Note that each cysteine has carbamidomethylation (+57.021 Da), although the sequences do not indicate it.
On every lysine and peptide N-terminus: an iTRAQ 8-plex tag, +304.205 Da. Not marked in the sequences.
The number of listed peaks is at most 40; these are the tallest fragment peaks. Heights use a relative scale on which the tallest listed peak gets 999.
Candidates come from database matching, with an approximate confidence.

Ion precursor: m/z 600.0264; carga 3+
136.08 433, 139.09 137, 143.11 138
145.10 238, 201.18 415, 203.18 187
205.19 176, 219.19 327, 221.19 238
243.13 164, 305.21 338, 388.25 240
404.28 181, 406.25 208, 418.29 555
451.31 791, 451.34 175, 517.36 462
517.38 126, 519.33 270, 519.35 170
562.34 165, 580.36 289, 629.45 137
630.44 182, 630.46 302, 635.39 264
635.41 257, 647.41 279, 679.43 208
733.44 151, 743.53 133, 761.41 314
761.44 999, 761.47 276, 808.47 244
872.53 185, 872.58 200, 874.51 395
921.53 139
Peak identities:
451.31  y1
635.41  y3
418.29  b1
517.36  b2
630.46  b3
743.53  b4
872.58  b5
136.08  immonium Y
305.21  whole tag
Candidate sequences: {"IVILEYQPSK": 0.90}
Modified residues: only the fixed ones
Elemental formula: C70[13C]14H140N18[15N]2O22
Calculated monoisotopic mass: 1797.0861 Da
Error: -16.0 ppm
Cleavages seen: 7 of 9
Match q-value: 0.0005
Source protein: Splicing factor 3B subunit 3 (SF3B3, M3WBJ5)
Position in protein: 87-96
Species: Felis catus
Stretches of unproven order: Y6-Q7, P8-S9

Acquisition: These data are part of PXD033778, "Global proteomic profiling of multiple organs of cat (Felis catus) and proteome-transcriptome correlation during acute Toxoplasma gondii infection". Species: Felis catus. The protease used was trypsin. Instrument | TripleTOF 5600.